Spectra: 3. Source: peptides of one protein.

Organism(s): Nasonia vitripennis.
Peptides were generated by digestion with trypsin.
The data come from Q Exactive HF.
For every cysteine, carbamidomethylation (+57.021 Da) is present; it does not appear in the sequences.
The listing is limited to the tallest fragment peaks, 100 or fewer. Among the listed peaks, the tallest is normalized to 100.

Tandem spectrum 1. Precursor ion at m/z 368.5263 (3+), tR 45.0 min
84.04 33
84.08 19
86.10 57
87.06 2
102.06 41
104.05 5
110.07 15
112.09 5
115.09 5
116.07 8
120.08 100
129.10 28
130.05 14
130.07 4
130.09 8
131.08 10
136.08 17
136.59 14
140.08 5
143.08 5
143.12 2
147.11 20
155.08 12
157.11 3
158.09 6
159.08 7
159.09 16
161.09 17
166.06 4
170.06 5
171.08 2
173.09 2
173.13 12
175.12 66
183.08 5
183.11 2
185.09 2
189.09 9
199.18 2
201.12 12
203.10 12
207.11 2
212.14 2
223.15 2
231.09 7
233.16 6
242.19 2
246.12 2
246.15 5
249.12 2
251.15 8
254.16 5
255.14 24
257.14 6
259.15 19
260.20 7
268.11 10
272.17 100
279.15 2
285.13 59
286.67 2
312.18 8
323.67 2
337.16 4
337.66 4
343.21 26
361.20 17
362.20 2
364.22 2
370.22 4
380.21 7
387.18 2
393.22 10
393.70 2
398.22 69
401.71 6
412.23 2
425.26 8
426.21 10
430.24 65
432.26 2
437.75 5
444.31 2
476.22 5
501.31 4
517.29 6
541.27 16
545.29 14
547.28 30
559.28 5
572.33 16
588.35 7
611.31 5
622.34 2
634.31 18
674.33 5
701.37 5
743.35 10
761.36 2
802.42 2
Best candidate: FHLFESAPR
ID confidence: 99%
Could also be: none
Fragment annotation: 84.04: immonium E-H2O, 86.10: immonium L/I, 102.06: immonium E, 110.07: immonium H, 112.09: immonium R-NH3, 120.08: immonium F, 131.08: int(SA-CO), 136.59: y2++, 157.11: y1-H2O, 158.09: y1-NH3, 159.08: int(SA), 175.12: y1, 207.11: y4-NH3++, 223.15: int(HL-CO), 251.15: int(HL), 255.14: y2-NH3, 257.14: a2, 272.17: y2, 285.13: b2, 337.66: b5++, 343.21: y3, 370.22: a3, 380.21: b3-H2O, 398.22: b3, 401.71: y7-NH3++, 412.23: y4-H2O, 430.24: y4, 517.29: a4, 541.27: y5-H2O, 545.29: b4, 559.28: y5, 674.33: b5, 743.35: b6-H2O, 761.36: b6
Likely also present: EAVTEFLHR (3+), giving 312.18: y2, 425.26: y3, 572.33: y4, 701.37: y5, 802.42: y6

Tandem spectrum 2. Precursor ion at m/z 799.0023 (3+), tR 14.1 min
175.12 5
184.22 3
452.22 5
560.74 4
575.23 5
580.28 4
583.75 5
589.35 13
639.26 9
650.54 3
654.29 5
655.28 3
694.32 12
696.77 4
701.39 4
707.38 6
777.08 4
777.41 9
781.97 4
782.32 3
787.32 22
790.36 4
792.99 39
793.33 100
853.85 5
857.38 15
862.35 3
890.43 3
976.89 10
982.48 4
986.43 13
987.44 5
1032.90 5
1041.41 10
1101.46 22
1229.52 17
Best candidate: QGKENDENNHQDEYNQYNR
ID confidence: 99%
Could also be: none
Fragment annotation: 175.12: y1, 452.22: y3, 575.23: b10-NH3++, 580.28: y4, 583.75: b10++, 639.26: b11-NH3++, 654.29: b6-H2O, 655.28: b6-NH3, 694.32: y5, 696.77: b12-NH3++, 792.99: precursor-H2O+++, 793.33: precursor-NH3+++, 853.85: y13-NH3++, 857.38: y6, 862.35: y13++, 976.89: y15++, 986.43: y7, 1032.90: y16-NH3++, 1041.41: y16++, 1101.46: y8, 1229.52: y9

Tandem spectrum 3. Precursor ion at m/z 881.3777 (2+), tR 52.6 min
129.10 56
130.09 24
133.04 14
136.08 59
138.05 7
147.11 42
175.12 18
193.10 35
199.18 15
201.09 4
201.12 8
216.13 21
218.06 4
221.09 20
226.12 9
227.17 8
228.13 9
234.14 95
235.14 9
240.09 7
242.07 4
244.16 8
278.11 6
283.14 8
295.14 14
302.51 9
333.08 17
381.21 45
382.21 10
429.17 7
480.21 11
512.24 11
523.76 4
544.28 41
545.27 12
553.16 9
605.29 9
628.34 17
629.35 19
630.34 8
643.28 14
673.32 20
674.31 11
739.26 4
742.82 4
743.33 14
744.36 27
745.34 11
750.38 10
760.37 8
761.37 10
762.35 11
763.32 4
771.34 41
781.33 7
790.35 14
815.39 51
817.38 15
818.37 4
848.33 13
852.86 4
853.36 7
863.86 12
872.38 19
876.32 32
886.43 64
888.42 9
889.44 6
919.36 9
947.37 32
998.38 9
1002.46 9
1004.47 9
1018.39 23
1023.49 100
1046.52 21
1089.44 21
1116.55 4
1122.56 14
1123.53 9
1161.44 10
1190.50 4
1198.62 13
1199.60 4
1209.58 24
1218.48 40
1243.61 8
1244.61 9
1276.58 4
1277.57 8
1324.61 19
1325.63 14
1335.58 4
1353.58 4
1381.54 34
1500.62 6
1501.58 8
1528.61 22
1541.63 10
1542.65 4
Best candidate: GYGCDSVHAAAEYFSK
ID confidence: 99%
Could also be: none
Fragment annotation: 129.10: y1-H2O, 130.09: y1-NH3, 133.04: immonium C(cam), 136.08: immonium Y, 147.11: y1, 193.10: a2, 201.09: int(AE), 216.13: y2-H2O, 218.06: int(GC), 221.09: b2, 234.14: y2, 278.11: b3, 333.08: int(GCD), 381.21: y3, 544.28: y4, 673.32: y5, 742.82: y13++, 744.36: y6, 771.34: y14++, 815.39: y7, 848.33: a8, 852.86: y15++, 853.36: y15++ M+1, 872.38: precursor-H2O++, 876.32: b8, 886.43: y8, 947.37: b9, 1018.39: b10, 1023.49: y9, 1089.44: b11, 1122.56: y10, 1209.58: y11, 1218.48: b12, 1324.61: y12, 1381.54: b13, 1500.62: a14, 1528.61: b14

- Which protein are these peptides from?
  Transferrin-like domain-containing protein (A0A7M7G350).

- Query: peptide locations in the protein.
  QGKENDENNHQDEYNQYNR (345-363), FHLFESAPR (403-411), GYGCDSVHAAAEYFSK (591-606).

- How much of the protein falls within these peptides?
  44 of 832 residues; coverage 5%.